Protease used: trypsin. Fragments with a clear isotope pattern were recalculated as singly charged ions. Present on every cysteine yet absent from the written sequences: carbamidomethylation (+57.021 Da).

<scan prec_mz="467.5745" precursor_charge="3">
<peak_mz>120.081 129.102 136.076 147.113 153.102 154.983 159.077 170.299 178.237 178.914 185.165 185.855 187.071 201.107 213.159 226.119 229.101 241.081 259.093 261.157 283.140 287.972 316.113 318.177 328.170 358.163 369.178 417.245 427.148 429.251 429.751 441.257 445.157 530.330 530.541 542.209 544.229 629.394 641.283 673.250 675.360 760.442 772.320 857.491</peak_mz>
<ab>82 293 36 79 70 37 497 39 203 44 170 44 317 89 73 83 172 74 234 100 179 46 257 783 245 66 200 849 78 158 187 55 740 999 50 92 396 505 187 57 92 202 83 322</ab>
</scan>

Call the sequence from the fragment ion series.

The precursor sits at m/z 467.5745 with charge 3+, so the neutral mass is 1399.702 Da.

y fragments, read from the C-terminus, starting with one water and one proton (19.018):
y1 147.113: +128.095 = K
y2 261.157: +114.044 = N
y3 318.177: +57.020 = G
y4 417.245: +99.068 = V
y5 530.330: +113.085 = L/I
y6 629.394: +99.064 = V
y7 760.442: +131.048 = M
y8 857.491: +97.049 = P
Subtract the last y ion from the whole peptide (MH+): 543.22 = an open gap

For the b series, read from the N-terminus and start from a proton (1.007):
b 187.071: +186.064 = tentatively W, or A + D, or E + G, order unknown
b 316.113: +129.042 = E
b 445.157: +129.044 = E
b 544.229: +99.072 = V
b 641.283: +97.054 = P
b 772.320: +131.037 = M

Combined: (186.064 Da)EEVPMVLVGNK. These steps give only the mass of each gap. Read L as L or I.

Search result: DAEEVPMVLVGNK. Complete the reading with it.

The gap of 186.064 is DA, calculated 186.064.
The peptide's calculated mass is 1399.702 Da.

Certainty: 99%
Ions assigned: 147.113 -> y1 +K, 261.157 -> y2 +N, 318.177 -> y3 +G, 417.245 -> y4 +V, 530.330 -> y5 +L, 629.394 -> y6 +V, 760.442 -> y7 +M, 857.491 -> y8 +P, 429.251 -> y8(2+), 187.071 -> b2 +DA, 316.113 -> b3 +E, 445.157 -> b4 +E, 544.229 -> b5 +V, 641.283 -> b6 +P, 772.320 -> b7 +M, 129.102 -> y1-H2O, 427.148 -> b4-H2O, 159.077 -> a2, 185.165 -> internal VL-CO, 201.107 -> internal PM-CO, 213.159 -> internal VL, 229.101 -> internal PM, 241.081 -> internal EE-H2O, 259.093 -> internal EE, 328.170 -> internal VPM, 358.163 -> internal EEV